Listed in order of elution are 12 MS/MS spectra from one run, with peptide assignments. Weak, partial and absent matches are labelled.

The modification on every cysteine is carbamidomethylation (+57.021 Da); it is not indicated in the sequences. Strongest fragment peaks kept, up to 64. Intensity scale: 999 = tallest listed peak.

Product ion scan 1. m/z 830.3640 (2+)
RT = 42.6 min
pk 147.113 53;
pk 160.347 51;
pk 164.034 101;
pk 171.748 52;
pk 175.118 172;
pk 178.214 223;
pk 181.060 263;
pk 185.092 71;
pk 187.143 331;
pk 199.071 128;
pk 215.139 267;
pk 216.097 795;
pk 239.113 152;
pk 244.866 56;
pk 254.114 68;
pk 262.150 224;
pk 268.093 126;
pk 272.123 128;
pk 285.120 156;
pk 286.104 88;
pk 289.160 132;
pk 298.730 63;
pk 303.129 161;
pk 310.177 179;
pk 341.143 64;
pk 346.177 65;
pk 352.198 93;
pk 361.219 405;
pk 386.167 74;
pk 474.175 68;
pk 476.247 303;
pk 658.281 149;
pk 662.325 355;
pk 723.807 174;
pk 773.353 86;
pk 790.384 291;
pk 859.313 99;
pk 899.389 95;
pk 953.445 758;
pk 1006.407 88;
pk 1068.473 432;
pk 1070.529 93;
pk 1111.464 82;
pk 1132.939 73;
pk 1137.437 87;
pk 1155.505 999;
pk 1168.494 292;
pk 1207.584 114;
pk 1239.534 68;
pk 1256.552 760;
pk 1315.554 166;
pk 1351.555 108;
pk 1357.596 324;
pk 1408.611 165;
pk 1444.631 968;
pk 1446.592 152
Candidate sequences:
1. SQSTTSDYQWDVSR	very high
Monoisotopic mass: 1658.7172 Da
Precursor error: -2.3 ppm
Share of listed intensity explained: 62%
Protein match: Protein LYRIC (MTDH, Q86UE4)
Order not fixed by the main ion series: S1-Q2
Explained peaks: 175.118 is y(1), 199.071 is b(2)-17, 216.097 is b(2), 262.150 is y(2), 285.120 is b(3)-18, 286.104 is b(3)-17, 303.129 is b(3), 361.219 is y(3), 386.167 is b(4)-18, 476.247 is y(4), 662.325 is y(5), 773.353 is y(6)-17, 790.384 is y(6), 953.445 is y(7), 1068.473 is y(8), 1155.505 is y(9), 1239.534 is y(10)-17, 1256.552 is y(10), 1357.596 is y(11), 1444.631 is y(12)

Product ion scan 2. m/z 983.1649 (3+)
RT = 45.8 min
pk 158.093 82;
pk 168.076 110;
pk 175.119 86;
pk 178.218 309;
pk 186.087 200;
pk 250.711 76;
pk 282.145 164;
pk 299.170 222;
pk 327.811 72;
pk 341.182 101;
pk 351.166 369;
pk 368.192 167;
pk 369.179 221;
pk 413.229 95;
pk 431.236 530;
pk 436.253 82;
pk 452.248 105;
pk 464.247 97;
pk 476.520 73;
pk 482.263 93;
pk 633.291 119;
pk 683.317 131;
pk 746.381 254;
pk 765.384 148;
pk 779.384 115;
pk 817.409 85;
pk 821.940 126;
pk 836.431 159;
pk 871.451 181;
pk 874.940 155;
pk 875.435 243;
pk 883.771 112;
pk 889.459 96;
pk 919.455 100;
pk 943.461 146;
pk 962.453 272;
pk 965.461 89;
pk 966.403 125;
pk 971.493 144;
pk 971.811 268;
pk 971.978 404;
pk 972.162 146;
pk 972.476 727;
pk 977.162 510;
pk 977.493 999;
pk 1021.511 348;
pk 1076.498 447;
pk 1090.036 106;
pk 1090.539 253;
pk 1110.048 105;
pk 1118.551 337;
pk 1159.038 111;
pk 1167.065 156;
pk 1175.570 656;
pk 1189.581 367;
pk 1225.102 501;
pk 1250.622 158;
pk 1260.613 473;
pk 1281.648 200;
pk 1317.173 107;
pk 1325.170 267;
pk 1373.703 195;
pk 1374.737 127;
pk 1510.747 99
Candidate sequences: none found

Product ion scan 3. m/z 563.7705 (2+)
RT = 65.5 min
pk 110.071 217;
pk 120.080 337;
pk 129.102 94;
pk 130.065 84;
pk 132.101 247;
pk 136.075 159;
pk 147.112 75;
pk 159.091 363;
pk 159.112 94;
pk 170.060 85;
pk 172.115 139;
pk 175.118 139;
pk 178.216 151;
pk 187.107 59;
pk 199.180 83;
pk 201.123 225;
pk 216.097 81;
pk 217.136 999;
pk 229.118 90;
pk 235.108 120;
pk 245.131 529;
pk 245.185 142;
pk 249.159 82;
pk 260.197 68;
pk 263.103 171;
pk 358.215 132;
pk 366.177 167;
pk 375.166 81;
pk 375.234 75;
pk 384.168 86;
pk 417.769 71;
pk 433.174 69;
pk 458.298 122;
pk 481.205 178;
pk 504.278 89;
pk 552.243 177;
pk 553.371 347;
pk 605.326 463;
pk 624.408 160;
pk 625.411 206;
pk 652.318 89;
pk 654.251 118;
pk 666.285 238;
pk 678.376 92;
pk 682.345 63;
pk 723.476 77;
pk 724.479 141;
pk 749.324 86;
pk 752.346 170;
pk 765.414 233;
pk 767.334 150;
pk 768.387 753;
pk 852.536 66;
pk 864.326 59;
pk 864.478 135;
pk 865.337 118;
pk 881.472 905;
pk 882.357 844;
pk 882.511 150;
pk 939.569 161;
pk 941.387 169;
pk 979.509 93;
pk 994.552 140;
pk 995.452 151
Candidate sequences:
1. DLHDANTDLI	very high
Monoisotopic mass: 1125.5302 Da
Precursor error: -3.3 ppm
Share of listed intensity explained: 26%
Protein match: Monocarboxylate transporter 1 (SLC16A1, P53985)
Order not fixed by the main ion series: D1-L2
Explained peaks: 110.071 is immonium H, 132.101 is y(1), 201.123 is a(2), 229.118 is b(2), 245.185 is y(2), 366.177 is b(3), 375.166 is b(7)-18(2+), 384.168 is b(7)(2+), 433.174 is b(8)-17(2+), 481.205 is b(4), 552.243 is b(5), 666.285 is b(6), 749.324 is b(7)-18, 767.334 is b(7), 865.337 is b(8)-17, 882.357 is b(8), 995.452 is b(9)

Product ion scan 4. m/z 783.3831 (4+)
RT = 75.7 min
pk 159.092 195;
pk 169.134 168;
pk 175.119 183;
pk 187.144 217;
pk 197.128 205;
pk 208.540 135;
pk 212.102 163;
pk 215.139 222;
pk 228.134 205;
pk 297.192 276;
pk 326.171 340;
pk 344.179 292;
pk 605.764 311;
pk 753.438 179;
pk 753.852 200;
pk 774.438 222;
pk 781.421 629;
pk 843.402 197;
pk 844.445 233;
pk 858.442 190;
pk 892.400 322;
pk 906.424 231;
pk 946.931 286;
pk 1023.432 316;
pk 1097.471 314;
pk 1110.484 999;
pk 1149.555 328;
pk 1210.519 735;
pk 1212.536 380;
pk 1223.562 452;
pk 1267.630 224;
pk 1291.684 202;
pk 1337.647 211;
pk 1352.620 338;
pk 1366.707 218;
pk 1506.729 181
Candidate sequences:
1. KAAPDAQVPPEYVWAPAKPPEETSDHADL isolated at M+1	low
Explained peaks: 159.092 is immonium W, 297.192 is internal PAK, 605.764 is y(11)(2+), 753.852 is y(14)(2+), 781.421 is b(8), 1210.519 is y(11), 1267.630 is b(12), 1366.707 is b(13)

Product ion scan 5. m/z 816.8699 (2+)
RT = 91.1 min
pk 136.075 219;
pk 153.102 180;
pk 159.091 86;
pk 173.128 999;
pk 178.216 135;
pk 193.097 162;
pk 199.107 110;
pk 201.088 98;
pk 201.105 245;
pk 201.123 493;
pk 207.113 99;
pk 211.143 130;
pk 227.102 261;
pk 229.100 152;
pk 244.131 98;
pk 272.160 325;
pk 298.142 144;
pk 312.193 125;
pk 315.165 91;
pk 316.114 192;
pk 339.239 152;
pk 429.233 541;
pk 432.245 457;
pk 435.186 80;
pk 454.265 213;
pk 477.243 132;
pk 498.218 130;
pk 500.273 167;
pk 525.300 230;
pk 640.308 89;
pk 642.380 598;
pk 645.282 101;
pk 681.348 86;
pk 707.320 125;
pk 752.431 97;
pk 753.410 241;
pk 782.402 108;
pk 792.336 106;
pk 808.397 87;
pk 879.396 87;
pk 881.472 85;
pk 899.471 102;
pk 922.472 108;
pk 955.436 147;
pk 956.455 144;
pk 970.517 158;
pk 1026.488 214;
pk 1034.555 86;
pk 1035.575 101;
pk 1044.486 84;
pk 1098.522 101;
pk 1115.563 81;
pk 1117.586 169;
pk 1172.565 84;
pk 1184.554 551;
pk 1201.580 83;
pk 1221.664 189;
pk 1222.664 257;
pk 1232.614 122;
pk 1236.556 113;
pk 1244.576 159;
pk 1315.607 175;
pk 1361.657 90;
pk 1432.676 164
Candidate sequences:
1. GYPMSAASDLYGSWK	high
Monoisotopic mass: 1631.7290 Da
Precursor error: -2.3 ppm
Share of listed intensity explained: 15%
Protein match: Visual pigment-like receptor peropsin (RRH, O14718)
Order not fixed by the main ion series: G1-P3, S5-A6, S8-L10, G12-K15
Explained peaks: 136.075 is immonium Y, 159.091 is immonium W, 193.097 is a(2), 477.243 is y(4), 640.308 is y(5), 955.436 is y(8), 1026.488 is y(9), 1184.554 is y(11), 1315.607 is y(12)

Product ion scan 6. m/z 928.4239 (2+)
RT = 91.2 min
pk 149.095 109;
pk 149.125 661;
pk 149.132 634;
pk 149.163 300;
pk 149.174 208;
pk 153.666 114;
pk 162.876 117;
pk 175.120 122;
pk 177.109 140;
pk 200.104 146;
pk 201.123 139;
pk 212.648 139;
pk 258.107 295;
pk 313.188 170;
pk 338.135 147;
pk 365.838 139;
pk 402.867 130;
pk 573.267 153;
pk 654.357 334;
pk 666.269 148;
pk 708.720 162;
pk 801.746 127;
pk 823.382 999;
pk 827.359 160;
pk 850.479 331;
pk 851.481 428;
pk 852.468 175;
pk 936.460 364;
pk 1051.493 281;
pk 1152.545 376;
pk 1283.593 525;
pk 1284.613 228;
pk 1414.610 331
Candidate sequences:
1. LAQEMMTDLPSSFEEK	high
Monoisotopic mass: 1854.8380 Da
Precursor error: -2.5 ppm
Share of listed intensity explained: 38%
Protein match: Sterol carrier protein 2 (SCP2, P22307)
Order not fixed by the main ion series: L1-Q3, P10-K16
Explained peaks: 313.188 is b(3), 573.267 is b(5), 823.382 is y(7), 827.359 is y(14)-18(2+), 936.460 is y(8), 1051.493 is y(9), 1152.545 is y(10), 1283.593 is y(11), 1414.610 is y(12)

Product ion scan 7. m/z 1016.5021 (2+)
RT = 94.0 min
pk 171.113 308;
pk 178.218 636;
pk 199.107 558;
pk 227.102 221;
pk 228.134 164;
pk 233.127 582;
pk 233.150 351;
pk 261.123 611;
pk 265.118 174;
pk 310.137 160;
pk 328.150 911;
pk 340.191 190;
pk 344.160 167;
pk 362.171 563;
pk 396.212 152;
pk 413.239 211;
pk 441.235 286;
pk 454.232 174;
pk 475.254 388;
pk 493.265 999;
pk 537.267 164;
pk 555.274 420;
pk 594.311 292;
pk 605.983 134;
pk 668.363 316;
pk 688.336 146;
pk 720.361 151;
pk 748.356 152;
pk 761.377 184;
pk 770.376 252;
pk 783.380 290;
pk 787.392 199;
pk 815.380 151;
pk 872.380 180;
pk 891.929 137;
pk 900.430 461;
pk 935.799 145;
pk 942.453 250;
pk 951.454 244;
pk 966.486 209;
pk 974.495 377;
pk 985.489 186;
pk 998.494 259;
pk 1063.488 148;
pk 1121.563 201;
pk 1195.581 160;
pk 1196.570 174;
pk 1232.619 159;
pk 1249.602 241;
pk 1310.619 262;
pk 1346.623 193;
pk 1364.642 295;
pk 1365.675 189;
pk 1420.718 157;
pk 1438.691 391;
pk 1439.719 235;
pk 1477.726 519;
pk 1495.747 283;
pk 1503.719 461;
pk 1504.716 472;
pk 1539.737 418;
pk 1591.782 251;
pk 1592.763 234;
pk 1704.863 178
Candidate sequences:
1. TPELNLDQFHDKTPYTI	very high
Monoisotopic mass: 2030.9949 Da
Precursor error: -2.6 ppm
Share of listed intensity explained: 73%
Protein match: Calnexin (CANX, P27824)
Order not fixed by the main ion series: T1-P2, T16-I17
Explained peaks: 171.113 is a(2), 199.107 is b(2), 227.102 is internal PE, 228.134 is internal LN, 233.127 is internal PY-28, 233.150 is y(2), 261.123 is internal PY, 265.118 is internal YT, 310.137 is b(3)-18, 328.150 is b(3), 344.160 is internal TPY-18, 362.171 is internal TPY, 396.212 is y(3), 413.239 is a(4), 441.235 is b(4), 454.232 is internal PELN, 475.254 is y(4)-18, 493.265 is y(4), 537.267 is b(5)-18, 555.274 is b(5), 594.311 is y(5), 668.363 is b(6), 761.377 is b(13)-18(2+), 770.376 is b(13)(2+), 783.380 is b(7), 787.392 is y(13)-18(2+), 891.929 is b(15)-17(2+), 900.430 is b(15)(2+), 942.453 is b(16)-17(2+), 974.495 is y(8), 1121.563 is y(9), 1195.581 is b(10), 1232.619 is y(10)-17, 1249.602 is y(10), 1310.619 is b(11), 1346.623 is y(11)-18, 1364.642 is y(11), 1438.691 is b(12), 1477.726 is y(12), 1539.737 is b(13), 1591.782 is y(13), 1704.863 is y(14)

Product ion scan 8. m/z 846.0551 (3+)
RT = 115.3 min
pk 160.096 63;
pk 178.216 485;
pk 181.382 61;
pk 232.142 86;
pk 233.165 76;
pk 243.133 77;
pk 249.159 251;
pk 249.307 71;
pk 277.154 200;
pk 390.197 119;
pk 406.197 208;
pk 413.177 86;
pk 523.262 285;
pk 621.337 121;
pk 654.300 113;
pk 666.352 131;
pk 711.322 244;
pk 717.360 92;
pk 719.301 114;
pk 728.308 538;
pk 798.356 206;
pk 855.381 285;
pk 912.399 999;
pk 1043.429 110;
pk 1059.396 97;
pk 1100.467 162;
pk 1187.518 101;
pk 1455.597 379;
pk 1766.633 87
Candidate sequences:
1. YIELFLNSTPGGGSGMGGSGMGGYGR(+14.02)	very low
Explained peaks: 243.133 is internal IE, 249.159 is a(2), 277.154 is b(2), 406.197 is b(3), 413.177 is internal PGGGSG, 523.262 is y(5), 654.300 is y(6), 666.352 is b(5), 711.322 is y(7), 719.301 is y(17)-18(2+), 728.308 is y(17)(2+), 798.356 is y(8), 855.381 is y(9), 912.399 is y(10), 1043.429 is y(11), 1100.467 is y(12), 1455.597 is y(17)

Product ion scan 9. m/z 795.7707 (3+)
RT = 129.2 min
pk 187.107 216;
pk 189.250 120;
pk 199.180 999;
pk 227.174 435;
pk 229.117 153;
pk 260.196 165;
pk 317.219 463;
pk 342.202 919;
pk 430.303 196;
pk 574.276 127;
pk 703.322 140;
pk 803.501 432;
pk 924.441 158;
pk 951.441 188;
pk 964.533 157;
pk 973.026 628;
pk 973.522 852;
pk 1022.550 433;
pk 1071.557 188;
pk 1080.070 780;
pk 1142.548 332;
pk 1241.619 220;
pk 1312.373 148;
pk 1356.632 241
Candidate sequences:
1. LLDVGTNNEELLRDPLYIGLK	high
Monoisotopic mass: 2384.2951 Da
Precursor error: -2.0 ppm
Share of listed intensity explained: 76%
Protein match: NADP-dependent malic enzyme, mitochondrial (ME3, Q16798)
Order not fixed by the main ion series: G5-D14, P15-Y17, L20-K21
Explained peaks: 199.180 is a(2), 227.174 is b(2), 229.117 is internal LD, 260.196 is y(2), 317.219 is y(3), 342.202 is b(3), 430.303 is y(4), 803.501 is y(7), 973.026 is y(17)(2+), 973.522 is y(17)(2+) 13C, 1022.550 is y(18)(2+), 1071.557 is y(19)-17(2+), 1080.070 is y(19)(2+)

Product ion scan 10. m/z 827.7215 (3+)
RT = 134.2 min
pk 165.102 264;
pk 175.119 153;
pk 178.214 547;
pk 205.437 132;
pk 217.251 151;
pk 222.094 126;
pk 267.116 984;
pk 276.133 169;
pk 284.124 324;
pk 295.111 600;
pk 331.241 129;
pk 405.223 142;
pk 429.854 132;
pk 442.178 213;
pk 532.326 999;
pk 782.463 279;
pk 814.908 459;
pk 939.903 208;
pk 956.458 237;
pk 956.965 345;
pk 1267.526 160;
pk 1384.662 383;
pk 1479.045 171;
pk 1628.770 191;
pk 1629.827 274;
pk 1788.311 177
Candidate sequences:
1. MYFQPGEPFGSVEDDHIPFLR	high
Monoisotopic mass: 2480.1471 Da
Precursor error: -1.8 ppm
Share of listed intensity explained: 65%
Protein match: Glutaminyl-peptide cyclotransferase-like protein (QPCTL, Q9NXS2)
Order not fixed by the main ion series: M1-Y2, P5-E7, P8-F9, G10-D15, H16-I17, P18-L20
Explained peaks: 175.119 is y(1), 267.116 is a(2), 276.133 is internal FQ, 284.124 is internal PGE, 295.111 is b(2), 442.178 is b(3), 532.326 is y(4), 782.463 is y(6), 814.908 is y(14)(2+), 956.458 is y(17)(2+), 956.965 is y(17)(2+) 13C, 1384.662 is y(12)

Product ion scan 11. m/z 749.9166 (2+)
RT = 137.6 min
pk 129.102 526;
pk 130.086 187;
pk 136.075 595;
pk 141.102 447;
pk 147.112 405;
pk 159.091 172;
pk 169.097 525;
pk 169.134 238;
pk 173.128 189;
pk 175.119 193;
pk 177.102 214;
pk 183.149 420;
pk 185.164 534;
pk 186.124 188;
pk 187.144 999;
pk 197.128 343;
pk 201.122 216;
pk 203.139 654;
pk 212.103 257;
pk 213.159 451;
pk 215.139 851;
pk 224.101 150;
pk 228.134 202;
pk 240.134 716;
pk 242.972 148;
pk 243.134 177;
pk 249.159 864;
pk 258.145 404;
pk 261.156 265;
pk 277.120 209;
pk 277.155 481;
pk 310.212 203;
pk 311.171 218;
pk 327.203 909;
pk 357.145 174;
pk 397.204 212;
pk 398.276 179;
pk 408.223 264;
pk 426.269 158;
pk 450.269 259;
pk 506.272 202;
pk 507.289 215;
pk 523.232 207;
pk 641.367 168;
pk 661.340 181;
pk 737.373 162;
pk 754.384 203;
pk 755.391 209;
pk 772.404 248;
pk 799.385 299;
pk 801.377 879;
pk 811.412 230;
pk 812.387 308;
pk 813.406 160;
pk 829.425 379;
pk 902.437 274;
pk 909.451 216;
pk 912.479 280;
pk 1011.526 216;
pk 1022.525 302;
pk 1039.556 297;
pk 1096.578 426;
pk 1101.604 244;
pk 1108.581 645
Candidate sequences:
1. VLNVNTMGPIGVTLA	very high
Monoisotopic mass: 1497.8225 Da
Precursor error: -2.6 ppm
Share of listed intensity explained: 31%
Protein match: Retinol dehydrogenase 5 (RDH5, Q92781)
Order not fixed by the main ion series: V1-L2, N5-T6, P9-I10, V12-T13, L14-A15
Explained peaks: 185.164 is a(2), 203.139 is y(2), 213.159 is b(2), 240.134 is internal GVT-18, 258.145 is internal GVT, 327.203 is b(3), 398.276 is a(4), 426.269 is b(4), 641.367 is b(6), 754.384 is b(7)-18, 772.404 is b(7), 811.412 is b(8)-18, 812.387 is b(8)-17, 829.425 is b(8), 909.451 is b(9)-17, 1022.525 is b(10)-17, 1039.556 is b(10), 1096.578 is b(11)

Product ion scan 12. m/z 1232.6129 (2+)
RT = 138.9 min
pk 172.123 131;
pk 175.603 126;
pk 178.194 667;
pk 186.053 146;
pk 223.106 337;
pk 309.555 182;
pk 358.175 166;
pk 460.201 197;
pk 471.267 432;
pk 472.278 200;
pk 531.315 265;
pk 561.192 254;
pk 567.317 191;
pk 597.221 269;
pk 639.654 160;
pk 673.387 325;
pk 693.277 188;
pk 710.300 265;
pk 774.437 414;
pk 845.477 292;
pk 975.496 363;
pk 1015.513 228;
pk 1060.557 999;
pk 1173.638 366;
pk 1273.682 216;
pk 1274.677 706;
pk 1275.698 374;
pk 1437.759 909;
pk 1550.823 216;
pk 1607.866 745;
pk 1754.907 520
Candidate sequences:
1. SYSDSGLFGIYTISQATAAGDVIK	very high
Monoisotopic mass: 2463.2169 Da
Precursor error: -2.3 ppm
Share of listed intensity explained: 61%
Protein match: Cytochrome b-c1 complex subunit 2, mitochondrial (UQCRC2, P22695)
Order not fixed by the main ion series: S1-G6, S14-Q15, G20-K24
Explained peaks: 223.106 is a(2), 531.315 is y(5), 597.221 is b(6), 673.387 is y(7), 710.300 is b(7), 774.437 is y(8), 845.477 is y(9), 1060.557 is y(11), 1173.638 is y(12), 1274.677 is y(13), 1437.759 is y(14), 1550.823 is y(15), 1607.866 is y(16), 1754.907 is y(17)

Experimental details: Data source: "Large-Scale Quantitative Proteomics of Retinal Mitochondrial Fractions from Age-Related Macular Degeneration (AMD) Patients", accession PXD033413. Organism(s): Homo sapiens. The sample: material: retinal pigment epithelium, organelle-enriched fraction; clinical group: early AMD (Minnesota Grading System stage 2). Enzyme used for proteolysis: trypsin. Instrument of acquisition: Orbitrap Fusion Lumos.